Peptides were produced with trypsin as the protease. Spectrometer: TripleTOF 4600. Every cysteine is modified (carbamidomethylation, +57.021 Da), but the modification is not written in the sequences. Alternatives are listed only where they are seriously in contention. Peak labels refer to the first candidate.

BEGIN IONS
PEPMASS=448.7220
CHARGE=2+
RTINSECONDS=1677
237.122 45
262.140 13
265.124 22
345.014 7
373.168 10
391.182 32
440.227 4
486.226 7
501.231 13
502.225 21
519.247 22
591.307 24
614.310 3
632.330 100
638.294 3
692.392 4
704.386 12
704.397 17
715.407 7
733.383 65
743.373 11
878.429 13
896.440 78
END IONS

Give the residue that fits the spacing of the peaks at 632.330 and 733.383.
Measured gap 101.053 versus residue mass 101.048: a match to threonine (T).

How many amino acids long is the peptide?
Residues: 7.

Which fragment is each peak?
  632.330 y5
  896.440 precursor
  733.383 y6
  237.122 a2
  391.182 y3
  265.124 b2
  519.247 y4
  502.225 y4-17
  262.140 y2
  501.231 y4-18
  373.168 y3-18
  486.226 internal IQED
  614.310 y5-18

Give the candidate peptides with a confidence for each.
YTIQEDK (99%)

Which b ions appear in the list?
b2.

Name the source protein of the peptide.
Vitellogenin B1 (vtg b1, Q7SZF6), residues 166 to 172; number of other genes with the same peptide: 1.

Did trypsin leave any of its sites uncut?
No missed sites.

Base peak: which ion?
The peak at m/z 632.330 is assigned to y5, which represents the last 5 residues (IQEDK), charge 1+.